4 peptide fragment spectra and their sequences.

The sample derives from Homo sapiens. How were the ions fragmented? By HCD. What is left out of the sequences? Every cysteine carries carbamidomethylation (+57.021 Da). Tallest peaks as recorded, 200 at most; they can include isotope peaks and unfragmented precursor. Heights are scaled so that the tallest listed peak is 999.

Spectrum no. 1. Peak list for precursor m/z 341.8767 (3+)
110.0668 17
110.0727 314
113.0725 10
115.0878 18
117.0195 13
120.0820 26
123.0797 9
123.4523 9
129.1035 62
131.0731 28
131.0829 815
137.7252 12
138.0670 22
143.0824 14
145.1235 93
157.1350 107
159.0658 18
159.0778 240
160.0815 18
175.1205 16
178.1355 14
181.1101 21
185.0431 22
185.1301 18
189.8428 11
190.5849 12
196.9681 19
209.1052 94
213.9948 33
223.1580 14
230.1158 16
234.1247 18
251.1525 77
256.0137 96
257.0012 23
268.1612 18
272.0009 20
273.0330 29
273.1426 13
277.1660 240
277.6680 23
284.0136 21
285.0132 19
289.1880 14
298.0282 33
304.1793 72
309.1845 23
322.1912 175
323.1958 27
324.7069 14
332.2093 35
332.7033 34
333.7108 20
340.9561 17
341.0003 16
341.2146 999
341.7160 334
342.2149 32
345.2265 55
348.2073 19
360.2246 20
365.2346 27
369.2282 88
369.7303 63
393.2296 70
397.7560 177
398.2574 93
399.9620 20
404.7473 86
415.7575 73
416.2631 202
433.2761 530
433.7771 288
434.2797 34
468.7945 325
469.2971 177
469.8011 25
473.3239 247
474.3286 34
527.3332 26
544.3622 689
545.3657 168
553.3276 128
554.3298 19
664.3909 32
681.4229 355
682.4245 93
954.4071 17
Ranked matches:
#1 SAALHAGLRK - secure, 99%
Theoretical neutral mass: 1022.5985 Da
Precursor error: +9.5 ppm
Intensity explained: 62%
Fragment ions:
imm H	110.0727
int. AA-CO	115.0878
y1-H2O	129.1035
a2	131.0829
int. AA	143.0824
int. AL-CO	157.1350
b2	159.0778
b2 M+1	160.0815
int. HA-CO	181.1101
int. AL	185.1301
int. HA	209.1052
int. LH-CO	223.1580
b3	230.1158
int. LH	251.1525
y8 3+	289.1880
int. ALH	322.1912
int. ALH M+1	323.1958
y6-NH3 2+	332.7033
int. AALH	393.2296
y7 2+	397.7560
int. AGLR	398.2574
y8 2+	433.2761
y8 2+ M+1	433.7771
y8 2+ M+2	434.2797
y9 2+	468.7945
y9 2+ M+1	469.2971
y9 2+ M+2	469.8011
y4	473.3239
y4 M+1	474.3286
y5-NH3	527.3332
y5	544.3622
y5 M+1	545.3657
y6-NH3	664.3909
y6	681.4229
y6 M+1	682.4245

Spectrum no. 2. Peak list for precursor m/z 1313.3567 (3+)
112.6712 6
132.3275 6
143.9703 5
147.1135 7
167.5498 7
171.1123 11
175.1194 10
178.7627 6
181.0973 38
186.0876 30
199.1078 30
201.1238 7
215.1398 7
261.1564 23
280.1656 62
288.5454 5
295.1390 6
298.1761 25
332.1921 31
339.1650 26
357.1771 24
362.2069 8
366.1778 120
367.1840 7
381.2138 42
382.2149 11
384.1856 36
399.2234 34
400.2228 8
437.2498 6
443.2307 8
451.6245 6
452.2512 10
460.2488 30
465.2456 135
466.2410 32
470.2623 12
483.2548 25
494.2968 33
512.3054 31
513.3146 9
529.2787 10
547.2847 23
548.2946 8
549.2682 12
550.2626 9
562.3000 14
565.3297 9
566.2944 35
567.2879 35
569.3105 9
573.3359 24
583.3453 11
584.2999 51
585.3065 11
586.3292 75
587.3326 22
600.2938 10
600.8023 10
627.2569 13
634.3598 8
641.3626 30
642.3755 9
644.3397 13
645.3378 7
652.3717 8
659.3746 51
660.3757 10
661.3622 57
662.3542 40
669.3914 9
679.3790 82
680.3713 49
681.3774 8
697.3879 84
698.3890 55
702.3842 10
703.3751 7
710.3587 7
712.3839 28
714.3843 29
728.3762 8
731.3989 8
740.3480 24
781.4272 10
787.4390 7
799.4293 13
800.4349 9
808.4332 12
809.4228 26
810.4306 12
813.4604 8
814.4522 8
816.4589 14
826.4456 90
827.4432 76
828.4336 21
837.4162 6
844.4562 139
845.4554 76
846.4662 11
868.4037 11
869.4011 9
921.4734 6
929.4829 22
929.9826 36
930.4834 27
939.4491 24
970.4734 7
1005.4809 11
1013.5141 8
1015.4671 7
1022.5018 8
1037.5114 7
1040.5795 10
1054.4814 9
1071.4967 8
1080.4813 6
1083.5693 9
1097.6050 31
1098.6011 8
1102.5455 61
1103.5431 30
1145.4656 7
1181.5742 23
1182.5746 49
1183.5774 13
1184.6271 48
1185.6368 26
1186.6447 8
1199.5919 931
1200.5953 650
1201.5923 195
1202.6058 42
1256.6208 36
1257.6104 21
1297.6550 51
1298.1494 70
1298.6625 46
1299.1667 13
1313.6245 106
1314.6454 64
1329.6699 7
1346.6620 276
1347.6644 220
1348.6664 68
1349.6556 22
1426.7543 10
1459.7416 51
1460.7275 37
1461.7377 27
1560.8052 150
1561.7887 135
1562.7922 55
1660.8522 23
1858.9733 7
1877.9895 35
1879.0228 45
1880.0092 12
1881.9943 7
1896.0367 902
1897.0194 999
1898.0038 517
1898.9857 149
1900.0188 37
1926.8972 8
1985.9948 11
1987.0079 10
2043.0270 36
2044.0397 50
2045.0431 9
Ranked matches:
#1 (+42.01)-VTHVFGSGTQLTVLSQPKATPSVTLFPPSSEELQANK - probable, 90%
Theoretical neutral mass: 3937.0473 Da
Precursor error: +0.2 ppm
Intensity explained: 32%
Fragment ions:
y1	147.1135
a2	215.1398
y2	261.1564
y3	332.1921
int. ATPS	357.1771
int. TLF	362.2069
int. GTQL	400.2228
y4-NH3	443.2307
y4	460.2488
y5	573.3359
y11 2+	600.2938
y6	702.3842
y9	1005.4809
y10	1102.5455
y10 M+1	1103.5431
y11-H2O	1181.5742
y11-NH3	1182.5746
y11-NH3 M+1	1183.5774
y11	1199.5919
y11 M+1	1200.5953
y11 M+2	1201.5923
y11 M+3	1202.6058
y12	1346.6620
y12 M+1	1347.6644
y12 M+2	1348.6664
y13	1459.7416
y14	1560.8052

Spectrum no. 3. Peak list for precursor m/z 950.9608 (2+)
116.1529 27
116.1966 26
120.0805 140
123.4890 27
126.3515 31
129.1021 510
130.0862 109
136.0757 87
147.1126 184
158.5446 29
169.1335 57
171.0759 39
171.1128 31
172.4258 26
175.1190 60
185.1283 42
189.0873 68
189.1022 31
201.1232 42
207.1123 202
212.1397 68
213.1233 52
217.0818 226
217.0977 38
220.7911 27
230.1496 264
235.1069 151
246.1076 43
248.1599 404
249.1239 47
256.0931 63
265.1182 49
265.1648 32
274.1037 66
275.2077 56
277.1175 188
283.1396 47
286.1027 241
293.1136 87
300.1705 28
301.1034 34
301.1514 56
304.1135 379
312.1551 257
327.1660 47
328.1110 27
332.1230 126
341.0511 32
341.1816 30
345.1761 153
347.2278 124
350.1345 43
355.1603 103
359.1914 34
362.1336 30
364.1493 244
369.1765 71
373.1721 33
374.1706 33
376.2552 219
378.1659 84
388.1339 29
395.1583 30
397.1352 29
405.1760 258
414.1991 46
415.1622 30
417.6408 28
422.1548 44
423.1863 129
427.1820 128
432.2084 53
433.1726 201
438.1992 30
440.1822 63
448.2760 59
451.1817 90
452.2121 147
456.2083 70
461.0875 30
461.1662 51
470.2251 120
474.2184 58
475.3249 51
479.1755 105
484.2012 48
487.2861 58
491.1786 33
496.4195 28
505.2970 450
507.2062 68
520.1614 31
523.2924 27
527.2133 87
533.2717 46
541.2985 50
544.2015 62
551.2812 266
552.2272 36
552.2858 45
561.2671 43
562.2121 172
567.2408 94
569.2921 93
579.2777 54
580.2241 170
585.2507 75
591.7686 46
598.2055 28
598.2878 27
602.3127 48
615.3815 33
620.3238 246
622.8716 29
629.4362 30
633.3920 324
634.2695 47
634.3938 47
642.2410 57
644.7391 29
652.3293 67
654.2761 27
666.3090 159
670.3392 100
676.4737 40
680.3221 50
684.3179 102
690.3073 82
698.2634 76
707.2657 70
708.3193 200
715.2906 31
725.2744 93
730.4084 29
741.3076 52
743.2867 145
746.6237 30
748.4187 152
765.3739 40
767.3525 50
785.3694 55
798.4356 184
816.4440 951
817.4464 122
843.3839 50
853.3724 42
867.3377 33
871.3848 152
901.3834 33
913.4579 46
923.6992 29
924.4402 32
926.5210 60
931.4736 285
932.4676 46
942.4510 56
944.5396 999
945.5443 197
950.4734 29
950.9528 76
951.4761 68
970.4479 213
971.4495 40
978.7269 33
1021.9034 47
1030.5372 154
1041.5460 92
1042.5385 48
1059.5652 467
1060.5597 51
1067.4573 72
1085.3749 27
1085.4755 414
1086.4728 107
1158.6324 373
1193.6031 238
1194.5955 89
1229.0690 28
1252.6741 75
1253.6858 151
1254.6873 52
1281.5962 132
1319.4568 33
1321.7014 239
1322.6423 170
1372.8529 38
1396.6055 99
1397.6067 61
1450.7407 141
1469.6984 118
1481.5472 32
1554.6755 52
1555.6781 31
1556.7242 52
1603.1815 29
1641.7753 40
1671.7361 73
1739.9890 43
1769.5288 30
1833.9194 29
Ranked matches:
#1 KTDSFEYVDPVDGTVTK - secure, 99%
Theoretical neutral mass: 1899.9102 Da
Precursor error: -1.7 ppm
Intensity explained: 48%
Fragment ions:
imm F	120.0805
y1-H2O	129.1021
y1-NH3	130.0862
imm Y	136.0757
y1	147.1126
b2-H2O	212.1397
b2-NH3	213.1233
b2	230.1496
y2	248.1599
int. DGT-H2O	256.0931
int. DGT	274.1037
int. TDS-H2O	286.1027
int. TDS	304.1135
int. VDP	312.1551
b3-H2O	327.1660
int. DSF-H2O	332.1230
b3	345.1761
y3	347.2278
int. DSF	350.1345
int. GTVT	359.1914
int. SFE	364.1493
int. PVDG	369.1765
int. VDGT	373.1721
int. YVD	378.1659
b4-H2O	414.1991
int. DPVD	427.1820
b4	432.2084
int. FEY	440.1822
y4	448.2760
int. TDSF	451.1817
int. PVDGT	470.2251
int. DSFE	479.1755
y5-H2O	487.2861
y5	505.2970
int. EYVD	507.2062
int. SFEY	527.2133
a5	551.2812
a5 M+1	552.2858
b5-H2O	561.2671
int. PVDGTV	569.2921
b5	579.2777
b10 2+	591.7686
y6-H2O	602.3127
y6	620.3238
a6	680.3221
b6-H2O	690.3073
b6	708.3193
y8-H2O	798.4356
y8	816.4440
y8 M+1	817.4464
a7	843.3839
b7-H2O	853.3724
b7	871.3848
y9-H2O	913.4579
y9	931.4736
p-NH3 2+	942.4510
b8	970.4479
b8 M+1	971.4495
y10	1030.5372
b9-H2O	1067.4573
b9	1085.4755
b9 M+1	1086.4728
y11	1193.6031
b11	1281.5962
y12	1322.6423

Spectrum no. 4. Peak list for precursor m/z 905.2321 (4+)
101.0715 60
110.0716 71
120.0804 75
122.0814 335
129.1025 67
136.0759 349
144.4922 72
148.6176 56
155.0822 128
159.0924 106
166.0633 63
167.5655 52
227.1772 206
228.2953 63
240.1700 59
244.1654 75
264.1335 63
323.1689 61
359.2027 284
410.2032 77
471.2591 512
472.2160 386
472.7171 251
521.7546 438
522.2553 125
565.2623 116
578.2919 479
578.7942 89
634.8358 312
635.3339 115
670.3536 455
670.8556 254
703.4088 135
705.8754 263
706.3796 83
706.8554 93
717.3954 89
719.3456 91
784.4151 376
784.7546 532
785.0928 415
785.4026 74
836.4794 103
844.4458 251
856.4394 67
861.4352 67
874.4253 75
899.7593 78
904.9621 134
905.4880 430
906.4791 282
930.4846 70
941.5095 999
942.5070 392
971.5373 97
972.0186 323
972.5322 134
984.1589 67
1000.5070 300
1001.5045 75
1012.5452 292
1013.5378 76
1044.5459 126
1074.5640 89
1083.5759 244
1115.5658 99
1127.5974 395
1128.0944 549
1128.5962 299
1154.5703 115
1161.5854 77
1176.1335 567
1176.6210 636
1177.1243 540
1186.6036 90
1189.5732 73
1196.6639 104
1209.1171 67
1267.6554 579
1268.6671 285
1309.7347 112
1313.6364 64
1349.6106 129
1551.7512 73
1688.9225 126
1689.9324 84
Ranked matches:
#1 PDAPPSPPLGAPGLPPAGSPPDSHVLLAAPPGHQLHR - probable, 90%
Theoretical neutral mass: 3616.8903 Da
Precursor error: +2.5 ppm
Intensity explained: 44%
Fragment ions:
imm Q	101.0715
imm H	110.0716
int. PPAG	323.1689
int. PPAGS	410.2032
y8 2+	471.2591
b6	565.2623
y23 3+	784.4151
y23 3+ M+1	784.7546
y23 3+ M+2	785.0928
y7	844.4458
y8	941.5095
y8 M+1	942.5070
y18 2+	971.5373
b11	1000.5070
b11 M+1	1001.5045
y9	1012.5452
y10	1083.5759
y22 2+	1127.5974
y22 2+ M+1	1128.0944
y22 2+ M+2	1128.5962
b13	1154.5703
y23 2+	1176.1335
y11	1196.6639
b14	1267.6554
b14 M+1	1268.6671
y12	1309.7347